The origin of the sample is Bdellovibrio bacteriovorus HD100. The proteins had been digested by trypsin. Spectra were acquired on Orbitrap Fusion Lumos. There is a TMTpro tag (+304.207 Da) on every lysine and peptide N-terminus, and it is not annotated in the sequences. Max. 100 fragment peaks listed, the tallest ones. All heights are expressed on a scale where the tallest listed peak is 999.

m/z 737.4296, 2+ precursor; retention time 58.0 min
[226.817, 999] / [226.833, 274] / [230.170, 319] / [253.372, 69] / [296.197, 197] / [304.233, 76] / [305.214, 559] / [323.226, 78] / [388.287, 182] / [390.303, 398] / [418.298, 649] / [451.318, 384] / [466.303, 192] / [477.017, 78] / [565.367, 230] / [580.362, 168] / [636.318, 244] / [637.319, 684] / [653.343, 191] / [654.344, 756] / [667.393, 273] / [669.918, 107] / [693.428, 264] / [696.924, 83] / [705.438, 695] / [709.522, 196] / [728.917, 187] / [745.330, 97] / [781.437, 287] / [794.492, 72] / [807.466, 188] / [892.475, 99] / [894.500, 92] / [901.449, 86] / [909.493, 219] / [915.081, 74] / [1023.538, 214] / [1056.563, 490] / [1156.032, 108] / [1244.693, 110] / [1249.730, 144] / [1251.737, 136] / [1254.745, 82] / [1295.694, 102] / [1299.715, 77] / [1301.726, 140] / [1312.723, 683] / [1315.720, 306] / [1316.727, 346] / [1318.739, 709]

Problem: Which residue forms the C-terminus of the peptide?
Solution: K, that is, lysine.

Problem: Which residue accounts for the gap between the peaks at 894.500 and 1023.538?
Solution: Difference 129.038, in line with glutamate (E) (residue mass 129.043).

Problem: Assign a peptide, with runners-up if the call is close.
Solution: IFQNSEK, probability 0.99

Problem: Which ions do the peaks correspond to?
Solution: b1 = 418.298 | intact tag = 305.214 | y6 = 1056.563 | a1 = 390.303 | y1 = 451.318 | y4 = 781.437 | y3 = 667.393 | b3 = 693.428 | b2 = 565.367 | y5 = 909.493 | b6 = 1023.538 | b4 = 807.466 | prec-NH3²⁺ = 728.917 | y2 = 580.362 | y5-NH3 = 892.475 | b5 = 894.500

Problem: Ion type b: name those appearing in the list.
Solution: b1, b2, b3, b4, b5 and b6.